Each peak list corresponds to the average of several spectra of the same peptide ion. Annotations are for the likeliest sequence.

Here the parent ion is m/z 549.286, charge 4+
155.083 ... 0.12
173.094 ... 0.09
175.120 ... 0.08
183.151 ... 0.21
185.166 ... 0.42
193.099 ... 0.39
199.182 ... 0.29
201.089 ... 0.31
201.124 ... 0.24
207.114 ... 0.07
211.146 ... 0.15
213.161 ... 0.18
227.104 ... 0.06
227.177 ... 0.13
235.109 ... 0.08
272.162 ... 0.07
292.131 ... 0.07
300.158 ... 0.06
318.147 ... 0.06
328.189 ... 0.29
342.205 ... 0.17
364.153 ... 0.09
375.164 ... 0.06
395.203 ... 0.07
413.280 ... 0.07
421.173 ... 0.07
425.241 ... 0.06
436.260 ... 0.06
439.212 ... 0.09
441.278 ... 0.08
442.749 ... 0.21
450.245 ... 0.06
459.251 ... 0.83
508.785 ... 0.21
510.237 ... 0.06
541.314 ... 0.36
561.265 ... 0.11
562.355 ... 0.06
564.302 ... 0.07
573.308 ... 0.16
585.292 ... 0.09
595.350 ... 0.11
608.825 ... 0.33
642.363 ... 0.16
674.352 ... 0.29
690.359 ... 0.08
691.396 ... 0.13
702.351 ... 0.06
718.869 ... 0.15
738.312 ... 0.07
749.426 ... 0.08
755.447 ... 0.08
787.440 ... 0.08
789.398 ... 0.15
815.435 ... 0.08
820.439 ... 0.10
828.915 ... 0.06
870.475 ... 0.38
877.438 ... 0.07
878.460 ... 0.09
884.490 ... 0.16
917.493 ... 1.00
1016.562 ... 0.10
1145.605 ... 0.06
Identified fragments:
mz,ion
917.493,y7
459.251,y7++
185.166,a2
608.825,y10++
201.089,internal-AE
328.189,b3
508.785,y8++
183.151,internal-LP-CO
213.161,b2
573.308,y9++
211.146,internal-LP
718.869,y12++
691.396,y5
155.083,internal-PG
595.350,b6
820.439,y6
1016.562,y8
585.292,y15+++
173.094,internal-AE-CO
364.153,internal-YAE
441.278,b4
787.440,a8
690.359,y11++
815.435,b8
235.109,internal-YA
421.173,internal-GYAE
207.114,internal-YA-CO
877.438,y15++
292.131,internal-GYA
564.302,y9-H2O++
413.280,a4
227.104,internal-PE
562.355,y4
318.147,internal-PGY
828.915,y14++
1145.605,y9
450.245,y7-H2O++
300.158,internal-AEV
375.164,internal-PGYG
425.241,internal-VDLP
Putative peptide: LVDLPGYGYAEVPEEMKRK
Confidence in the match: very strong, 99%
Mods: none
Formula: C99H156N24O30S
Calculated monoisotopic mass: 2193.1140 Da
Share of listed intensity explained: 63%
Protein: Probable GTP-binding protein EngB (engB, P0A6P7)
Location: 76-94
Order not shown by the fragments: L1-V2, M16-K19

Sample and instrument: The sample was sourced from Escherichia coli. Fragmentation = HCD.